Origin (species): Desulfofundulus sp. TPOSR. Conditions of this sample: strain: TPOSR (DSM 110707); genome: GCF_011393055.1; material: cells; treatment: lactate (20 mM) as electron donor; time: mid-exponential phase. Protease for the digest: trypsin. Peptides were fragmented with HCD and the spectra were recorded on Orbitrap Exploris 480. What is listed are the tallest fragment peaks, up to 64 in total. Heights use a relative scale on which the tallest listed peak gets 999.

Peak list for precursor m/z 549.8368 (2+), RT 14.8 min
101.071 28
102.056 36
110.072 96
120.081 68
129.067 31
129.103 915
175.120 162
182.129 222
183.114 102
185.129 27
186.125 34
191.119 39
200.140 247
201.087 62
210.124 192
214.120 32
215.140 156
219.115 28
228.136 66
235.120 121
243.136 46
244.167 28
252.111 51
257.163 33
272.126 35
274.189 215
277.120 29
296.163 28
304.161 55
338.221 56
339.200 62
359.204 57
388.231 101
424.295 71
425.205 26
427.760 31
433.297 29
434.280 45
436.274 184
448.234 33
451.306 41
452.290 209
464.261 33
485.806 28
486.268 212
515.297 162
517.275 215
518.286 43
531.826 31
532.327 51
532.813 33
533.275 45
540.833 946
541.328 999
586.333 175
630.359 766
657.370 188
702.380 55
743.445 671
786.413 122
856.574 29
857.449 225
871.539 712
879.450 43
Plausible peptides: {"QVKIIENVR": "near certain"}
Modifications: none
Chemical formula: C48H87N15O14
Monoisotopic mass: 1097.6557 Da
Precursor mass error: +3.1 ppm
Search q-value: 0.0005
Measured neutral mass: 1097.659 Da
Stretches of unproven order: none
Peak assignments: a1 101.071; imm E 102.056; y1 175.120; int(NV-CO) 186.125; a2 200.140; b2-H2O 210.124; int(NV) 214.120; b2 228.136; y2-NH3 257.163; y2 274.189; b3-H2O 338.221; y3 388.231; y7-NH3^2 427.760; y7^2 436.274; b4-H2O 451.306; b4-NH3 452.290; y8^2 485.806; y4 517.275; p-H2O^2 540.833; p-NH3^2 541.328; y5 630.359; y6 743.445; y7 871.539
Another precursor seems to contribute: ELAEAAGVSPR [z=2] - b2 243.136; y3 359.204; y5 515.297; y6 586.333; y7 657.370; y8 786.413; y9 857.449